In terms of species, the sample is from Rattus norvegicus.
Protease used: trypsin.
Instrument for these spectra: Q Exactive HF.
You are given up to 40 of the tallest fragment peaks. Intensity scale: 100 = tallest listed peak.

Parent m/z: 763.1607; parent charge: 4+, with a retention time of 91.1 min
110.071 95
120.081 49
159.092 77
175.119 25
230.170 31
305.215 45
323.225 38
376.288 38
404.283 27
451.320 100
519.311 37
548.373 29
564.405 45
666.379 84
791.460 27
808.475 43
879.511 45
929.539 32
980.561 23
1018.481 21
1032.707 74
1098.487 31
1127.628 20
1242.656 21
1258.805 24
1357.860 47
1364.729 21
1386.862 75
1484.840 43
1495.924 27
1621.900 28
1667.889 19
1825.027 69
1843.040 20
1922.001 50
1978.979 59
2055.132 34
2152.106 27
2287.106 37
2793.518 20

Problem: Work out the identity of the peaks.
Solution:
m/z 110.071: imm. H
m/z 120.081: imm. F
m/z 159.092: imm. W
m/z 305.215: tag ion
m/z 451.320: y1
m/z 564.405: y2
m/z 808.475: y4
m/z 879.511: y5
m/z 980.561: y6
m/z 1032.707: b4-H3PO4
m/z 1127.628: y7
m/z 1242.656: y8
m/z 1258.805: b6-H3PO4
m/z 1386.862: b7-H3PO4
m/z 1484.840: b7
m/z 1621.900: b8
m/z 1825.027: b10-H3PO4

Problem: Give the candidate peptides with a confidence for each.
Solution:
#1 (tmtpro)-LK(tmtpro)IS(ph)PEQHWDFTAEDLK(tmtpro) - 0.99

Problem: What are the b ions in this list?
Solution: b7 and b8.

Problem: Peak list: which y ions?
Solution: y1, y2, y4, y5, y6, y7 and y8.

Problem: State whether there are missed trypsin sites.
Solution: 1, located after K2.

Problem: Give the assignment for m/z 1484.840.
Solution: m/z 1484.840 is b7: the first 7 residues (LKISPEQ), charge 1+.